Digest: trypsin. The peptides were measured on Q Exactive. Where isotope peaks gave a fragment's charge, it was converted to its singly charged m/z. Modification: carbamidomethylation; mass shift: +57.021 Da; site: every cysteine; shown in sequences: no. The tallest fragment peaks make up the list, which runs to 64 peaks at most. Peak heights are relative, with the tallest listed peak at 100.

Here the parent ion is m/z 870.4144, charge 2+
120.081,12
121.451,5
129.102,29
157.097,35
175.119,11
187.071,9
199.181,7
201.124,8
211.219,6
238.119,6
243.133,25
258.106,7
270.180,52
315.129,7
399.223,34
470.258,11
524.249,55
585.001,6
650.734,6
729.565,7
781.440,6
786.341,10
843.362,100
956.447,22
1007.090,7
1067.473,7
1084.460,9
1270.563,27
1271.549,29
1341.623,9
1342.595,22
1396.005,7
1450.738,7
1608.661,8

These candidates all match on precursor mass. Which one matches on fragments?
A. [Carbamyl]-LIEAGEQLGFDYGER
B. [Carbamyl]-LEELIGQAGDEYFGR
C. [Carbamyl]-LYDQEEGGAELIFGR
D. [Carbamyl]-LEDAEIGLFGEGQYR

The answer is A.

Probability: 0.90
Peak annotations: 120.081 (imm. F) | 129.102 (a1) | 157.097 (b1) | 175.119 (y1) | 187.071 (internal GE) | 243.133 (internal IE) | 258.106 (internal EQ) | 270.180 (b2) | 315.129 (internal GEQ) | 399.223 (b3) | 470.258 (b4) | 524.249 (y4) | 786.341 (y6) | 843.362 (y7) | 956.447 (y8) | 1067.473 (y9-NH3) | 1270.563 (y11)